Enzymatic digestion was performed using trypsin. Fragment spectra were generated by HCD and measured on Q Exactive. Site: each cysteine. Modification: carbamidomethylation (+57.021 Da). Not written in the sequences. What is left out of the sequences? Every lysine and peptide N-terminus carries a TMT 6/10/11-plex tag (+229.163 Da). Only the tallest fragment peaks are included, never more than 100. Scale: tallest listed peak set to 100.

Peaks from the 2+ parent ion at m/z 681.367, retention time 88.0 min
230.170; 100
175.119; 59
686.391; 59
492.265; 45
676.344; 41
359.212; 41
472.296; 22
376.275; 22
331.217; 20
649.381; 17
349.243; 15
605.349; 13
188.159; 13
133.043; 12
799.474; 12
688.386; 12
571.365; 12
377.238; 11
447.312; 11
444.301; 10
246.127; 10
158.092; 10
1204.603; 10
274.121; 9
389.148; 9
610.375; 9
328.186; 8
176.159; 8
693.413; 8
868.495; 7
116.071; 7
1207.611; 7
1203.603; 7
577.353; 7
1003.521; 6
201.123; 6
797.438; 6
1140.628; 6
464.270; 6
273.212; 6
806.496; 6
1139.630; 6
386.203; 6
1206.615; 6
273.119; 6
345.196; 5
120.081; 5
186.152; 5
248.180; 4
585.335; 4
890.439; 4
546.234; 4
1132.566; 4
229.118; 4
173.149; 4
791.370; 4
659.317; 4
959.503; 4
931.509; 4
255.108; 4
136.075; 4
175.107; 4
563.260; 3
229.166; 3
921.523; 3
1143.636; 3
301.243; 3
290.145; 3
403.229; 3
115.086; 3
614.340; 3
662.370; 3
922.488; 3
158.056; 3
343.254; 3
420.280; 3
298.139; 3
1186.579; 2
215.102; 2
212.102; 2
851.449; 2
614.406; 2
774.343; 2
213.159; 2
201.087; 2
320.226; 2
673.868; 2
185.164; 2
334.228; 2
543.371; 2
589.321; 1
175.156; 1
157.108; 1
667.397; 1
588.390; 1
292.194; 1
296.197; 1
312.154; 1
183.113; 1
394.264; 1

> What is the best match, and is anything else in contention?
#1 EIVDLCLDR (0.99)

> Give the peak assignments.
133.043 is imm(C(cam)); 157.108 is y1-H2O; 158.092 is y1-NH3; 175.119 is y1; 230.170 is whole tag; 273.119 is y2-NH3; 290.145 is y2; 328.186 is internal IVD; 331.217 is a1; 359.212 is b1; 386.203 is y3-NH3; 389.148 is internal DLC; 403.229 is y3; 444.301 is a2; 472.296 is b2; 543.371 is a3; 546.234 is y4-NH3; 563.260 is y4; 571.365 is b3; 659.317 is y5-NH3; 676.344 is y5; 686.391 is b4; 774.343 is y6-NH3; 791.370 is y6; 799.474 is b5; 890.439 is y7; 931.509 is a6; 959.503 is b6; 1003.521 is y8

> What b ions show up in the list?
b1, b2, b3, b4, b5 and b6.